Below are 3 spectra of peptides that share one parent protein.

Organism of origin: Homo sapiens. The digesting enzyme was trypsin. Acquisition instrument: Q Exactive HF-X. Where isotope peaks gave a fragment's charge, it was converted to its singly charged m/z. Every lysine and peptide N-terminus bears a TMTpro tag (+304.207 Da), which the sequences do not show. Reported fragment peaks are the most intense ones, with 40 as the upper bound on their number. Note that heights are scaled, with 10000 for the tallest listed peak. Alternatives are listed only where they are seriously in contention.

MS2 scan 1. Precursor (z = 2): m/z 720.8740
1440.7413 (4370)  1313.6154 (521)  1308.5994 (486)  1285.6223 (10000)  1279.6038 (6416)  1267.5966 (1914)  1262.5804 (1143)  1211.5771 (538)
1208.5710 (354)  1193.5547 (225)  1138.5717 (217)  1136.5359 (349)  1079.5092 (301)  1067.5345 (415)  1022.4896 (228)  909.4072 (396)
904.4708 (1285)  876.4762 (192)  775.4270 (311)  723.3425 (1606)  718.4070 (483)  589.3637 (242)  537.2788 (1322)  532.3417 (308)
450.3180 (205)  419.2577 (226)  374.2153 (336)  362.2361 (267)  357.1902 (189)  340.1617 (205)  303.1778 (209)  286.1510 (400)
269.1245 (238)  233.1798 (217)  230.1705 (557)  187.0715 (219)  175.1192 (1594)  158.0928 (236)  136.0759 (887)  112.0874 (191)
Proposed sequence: GGLGEGEYAQR (0.99)
Interpreted peaks:
m/z 112.0874: immonium R-17
m/z 136.0759: immonium Y
m/z 158.0928: y1-17
m/z 175.1192: y1
m/z 286.1510: y2-17
m/z 303.1778: y2
m/z 357.1902: y3-17
m/z 362.2361: b1
m/z 374.2153: y3
m/z 419.2577: b2
m/z 532.3417: b3
m/z 537.2788: y4
m/z 589.3637: b4
m/z 718.4070: b5
m/z 723.3425: y6
m/z 775.4270: b6
m/z 876.4762: a7
m/z 904.4708: b7
m/z 909.4072: y8
m/z 1022.4896: y9
m/z 1067.5345: b8
m/z 1079.5092: y10
m/z 1138.5717: b9
m/z 1440.7413: p

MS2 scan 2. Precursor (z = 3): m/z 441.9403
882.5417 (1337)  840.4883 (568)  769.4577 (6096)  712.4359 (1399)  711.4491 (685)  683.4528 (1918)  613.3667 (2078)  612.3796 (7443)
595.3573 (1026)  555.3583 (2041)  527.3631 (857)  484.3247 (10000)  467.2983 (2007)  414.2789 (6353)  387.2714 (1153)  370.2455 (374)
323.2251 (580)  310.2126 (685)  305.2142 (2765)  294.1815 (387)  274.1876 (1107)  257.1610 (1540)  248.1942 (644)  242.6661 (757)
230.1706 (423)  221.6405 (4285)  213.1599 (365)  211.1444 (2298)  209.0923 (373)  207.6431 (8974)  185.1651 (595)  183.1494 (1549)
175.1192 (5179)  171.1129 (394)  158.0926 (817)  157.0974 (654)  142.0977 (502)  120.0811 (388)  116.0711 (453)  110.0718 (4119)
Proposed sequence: HLGVEPLVR (0.99)
Interpreted peaks:
m/z 110.0718: immonium H
m/z 157.0974: int GV
m/z 158.0926: y1-17
m/z 171.1129: int LG
m/z 175.1192: y1
m/z 183.1494: int PL-28
m/z 185.1651: int LV-28
m/z 211.1444: int PL
m/z 213.1599: int LV
m/z 221.6405: b1^2
m/z 242.6661: y4^2
m/z 257.1610: y2-17
m/z 274.1876: y2
m/z 305.2142: intact tag
m/z 310.2126: int PLV
m/z 370.2455: y3-17
m/z 387.2714: y3
m/z 414.2789: a1
m/z 467.2983: y4-17
m/z 484.3247: y4
m/z 527.3631: a2
m/z 555.3583: b2
m/z 595.3573: y5-18
m/z 612.3796: b3
m/z 613.3667: y5
m/z 683.4528: a4
m/z 711.4491: b4
m/z 712.4359: y6
m/z 769.4577: y7
m/z 840.4883: b5
m/z 882.5417: y8

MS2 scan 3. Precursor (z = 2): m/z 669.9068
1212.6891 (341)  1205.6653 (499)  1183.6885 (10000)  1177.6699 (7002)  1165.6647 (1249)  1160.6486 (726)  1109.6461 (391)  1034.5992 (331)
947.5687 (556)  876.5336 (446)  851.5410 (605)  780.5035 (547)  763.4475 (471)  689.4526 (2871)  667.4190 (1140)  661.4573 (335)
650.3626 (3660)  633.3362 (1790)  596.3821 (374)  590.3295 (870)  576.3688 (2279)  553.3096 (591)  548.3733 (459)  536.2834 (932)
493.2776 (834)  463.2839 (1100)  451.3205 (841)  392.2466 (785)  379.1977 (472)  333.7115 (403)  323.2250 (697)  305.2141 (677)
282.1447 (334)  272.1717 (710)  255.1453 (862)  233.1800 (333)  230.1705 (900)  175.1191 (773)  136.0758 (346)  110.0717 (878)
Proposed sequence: SALLPPPSPR (0.99)
Interpreted peaks:
m/z 175.1191: y1
m/z 255.1453: y2-17
m/z 272.1717: y2
m/z 282.1447: int PPS
m/z 305.2141: intact tag
m/z 379.1977: int PPPS
m/z 392.2466: b1
m/z 463.2839: b2
m/z 536.2834: y5-17
m/z 548.3733: a3
m/z 553.3096: y5
m/z 576.3688: b3
m/z 633.3362: y6-17
m/z 650.3626: y6
m/z 661.4573: a4
m/z 689.4526: b4
m/z 763.4475: y7
m/z 876.5336: y8
m/z 947.5687: y9

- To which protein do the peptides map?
  Striated muscle preferentially expressed protein kinase (SPEG, Q15772).